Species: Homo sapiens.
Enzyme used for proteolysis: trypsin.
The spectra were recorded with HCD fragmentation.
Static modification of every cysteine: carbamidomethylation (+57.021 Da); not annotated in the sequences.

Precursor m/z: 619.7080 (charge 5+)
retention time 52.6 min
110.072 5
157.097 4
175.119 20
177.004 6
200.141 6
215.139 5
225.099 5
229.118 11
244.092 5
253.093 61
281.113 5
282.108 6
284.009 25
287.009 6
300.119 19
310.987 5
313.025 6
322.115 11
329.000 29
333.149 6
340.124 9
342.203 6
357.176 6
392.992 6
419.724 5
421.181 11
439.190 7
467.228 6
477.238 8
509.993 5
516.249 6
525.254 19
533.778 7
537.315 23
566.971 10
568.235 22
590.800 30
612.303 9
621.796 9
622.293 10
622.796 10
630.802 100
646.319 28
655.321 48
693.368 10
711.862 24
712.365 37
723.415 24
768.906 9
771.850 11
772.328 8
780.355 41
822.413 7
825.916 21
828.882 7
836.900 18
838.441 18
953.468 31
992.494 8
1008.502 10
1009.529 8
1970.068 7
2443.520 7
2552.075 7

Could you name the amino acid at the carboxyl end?
Arginine (R)

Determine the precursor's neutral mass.
3093.504 Da, i.e. (m/z − 1.00728) × 5.

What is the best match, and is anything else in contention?
DHSVEPLRDPNPSDLLENLDDSVFSKR (0.99)

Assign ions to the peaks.
110.07 is immonium H, 175.12 is y1, 225.10 is a2, 229.12 is int. VE, 244.09 is int. EN, 253.09 is b2, 282.11 is int. PSD-H2O, 300.12 is int. PSD, 322.12 is b3-H2O, 333.15 is b6^2, 340.12 is b3, 342.20 is int. DLL, 357.18 is int. LEN, 419.72 is y7^2, 421.18 is b4-H2O, 439.19 is b4, 477.24 is y8^2, 516.25 is b9-H2O^2, 525.25 is b9^2, 533.78 is y9^2, 537.32 is y4, 568.24 is b5, 590.80 is y10^2, 621.80 is b11-H2O^2, 622.29 is b11-NH3^2, 622.80 is b11-NH3^2 13C, 630.80 is b11^2, 646.32 is y11-H2O^2, 655.32 is y11^2, 693.37 is int. PLRDPN, 711.86 is y12^2, 712.37 is y12^2 13C, 723.42 is y6, 771.85 is b14-NH3^2, 780.36 is b14^2, 825.92 is y14^2, 836.90 is b15^2, 838.44 is y7, 953.47 is y8

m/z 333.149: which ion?
m/z 333.149 = b6^2; the first 6 residues (DHSVEP), charge 2+.

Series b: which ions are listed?
b2, b3, b4, b5, b6, b9, b11, b14 and b15.

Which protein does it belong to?
Male-specific lethal 1 homolog (MSL1, Q68DK7), residues 480 to 506.

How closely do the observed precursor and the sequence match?
The error is +1.1 ppm, given a calculated m/z of 619.7073.